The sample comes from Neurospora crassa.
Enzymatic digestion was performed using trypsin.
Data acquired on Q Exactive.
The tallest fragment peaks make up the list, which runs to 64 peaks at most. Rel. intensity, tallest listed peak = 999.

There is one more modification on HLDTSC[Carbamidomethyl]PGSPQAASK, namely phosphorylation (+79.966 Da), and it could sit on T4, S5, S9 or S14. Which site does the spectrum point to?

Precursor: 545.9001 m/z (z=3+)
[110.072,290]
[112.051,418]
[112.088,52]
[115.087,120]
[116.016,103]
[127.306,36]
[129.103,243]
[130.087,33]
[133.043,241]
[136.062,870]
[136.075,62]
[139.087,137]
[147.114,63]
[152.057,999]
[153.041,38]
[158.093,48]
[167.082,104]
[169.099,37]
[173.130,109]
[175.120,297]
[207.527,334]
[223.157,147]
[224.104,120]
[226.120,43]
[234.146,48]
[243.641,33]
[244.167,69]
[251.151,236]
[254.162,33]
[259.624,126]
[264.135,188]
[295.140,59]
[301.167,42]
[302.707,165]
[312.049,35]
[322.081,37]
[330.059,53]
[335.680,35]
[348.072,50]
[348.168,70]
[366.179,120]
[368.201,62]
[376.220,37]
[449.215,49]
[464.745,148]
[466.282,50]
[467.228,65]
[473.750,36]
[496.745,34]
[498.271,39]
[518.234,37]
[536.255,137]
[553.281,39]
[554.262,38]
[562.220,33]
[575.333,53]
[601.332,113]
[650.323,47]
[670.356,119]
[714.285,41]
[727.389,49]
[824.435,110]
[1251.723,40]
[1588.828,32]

The site is S9, that is, HLDTSC[Carbamidomethyl]PGS[Phospho]PQAASK. Agreement with b5+ at 554.262 and b6+ at 714.285 is found for S9 but not for S5. Compatible with b4+ at 467.228, b5+ at 554.262 and b6+ at 714.285: S9. Not compatible: T4. The ions y2+ at 234.146, y6++ at 301.167 and y6+ at 601.332 fit S9 and not S14.

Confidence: very strong, 99%
Annotation: {"Imm-H": 110.072, "y1-H2O+": 129.103, "y1-NH3+": 130.087, "Imm-C(cam)": 133.043, "y1+": 147.114, "a2+": 223.157, "y2+": 234.146, "y5-H2O++": 243.641, "b2+": 251.151, "y6++": 301.167, "internal PGS[Phospho]": 322.081, "y7-H3PO4++": 335.680, "b3-H2O+": 348.168, "b3+": 366.179, "y4+": 376.220, "b4-H2O+": 449.215, "b4+": 467.228, "b5-H2O+": 536.255, "b5+": 554.262, "y6+": 601.332, "y7-H3PO4+": 670.356, "b6+": 714.285, "y9-H3PO4+": 824.435}